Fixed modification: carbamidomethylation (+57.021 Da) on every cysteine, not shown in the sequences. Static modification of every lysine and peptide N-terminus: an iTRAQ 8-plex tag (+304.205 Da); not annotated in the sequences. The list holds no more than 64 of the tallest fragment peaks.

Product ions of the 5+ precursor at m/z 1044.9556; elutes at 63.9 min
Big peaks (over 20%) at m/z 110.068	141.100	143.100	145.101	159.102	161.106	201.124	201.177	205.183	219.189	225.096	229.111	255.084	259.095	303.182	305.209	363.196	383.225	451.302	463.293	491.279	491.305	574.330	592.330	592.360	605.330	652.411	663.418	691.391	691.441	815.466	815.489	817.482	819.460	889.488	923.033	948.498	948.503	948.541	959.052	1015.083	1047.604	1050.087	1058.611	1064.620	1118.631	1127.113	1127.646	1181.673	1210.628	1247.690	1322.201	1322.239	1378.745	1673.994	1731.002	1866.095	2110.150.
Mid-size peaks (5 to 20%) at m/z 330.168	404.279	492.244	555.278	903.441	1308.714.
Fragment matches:
363.20 → y3 +TSR
492.24 → y4 +E
605.33 → y5 +L
815.47 → y7 +PL
1673.99 → y12
1731.00 → y13 +G
923.03 → y14(2+) +N
1015.08 → y16(2+) +LA
1058.61 → y17(2+) +S
1127.11 → y18(2+) +H
491.31 → b1 +W
592.33 → b2 +T
819.46 → b4 +VQ
948.50 → b5 +E
1047.60 → b6 +V
1118.63 → b7 +A
1247.69 → b8 +E
1866.10 → b11 +SVK
2110.15 → b13 +ED
1322.20 → b18(2+)
1378.75 → b19(2+) +I
1050.09 → y17-17(2+)
574.33 → b2-18
463.29 → a1
663.42 → a3
330.17 → internal-TID
Leading candidate: WTVQEVAESVKEDFGTIDILVHSLANGPEVTKPLLETSR (prob. 90%)
Molecular formula: C213[13C]21H379N58[15N]3O72
Precursor error: -20.5 ppm
Bond coverage: 21 of 38
Neutral mass: 5219.742 Da
Residues whose order the peaks leave open: V3-Q4, S9-K11, E12-D13, F14-D18, L20-V21, L24-A25, P28-K32, P33-L34, T37-R39

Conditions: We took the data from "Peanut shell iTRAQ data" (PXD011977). Biological source: Arachis hypogaea. Sample conditions: run type: fraction series; material: shell; extract: high-pH reversed-phase peptide fraction; itraq channels: mixed treatment conditions. Peptides were produced with trypsin as the protease. The spectra were recorded on TripleTOF 5600.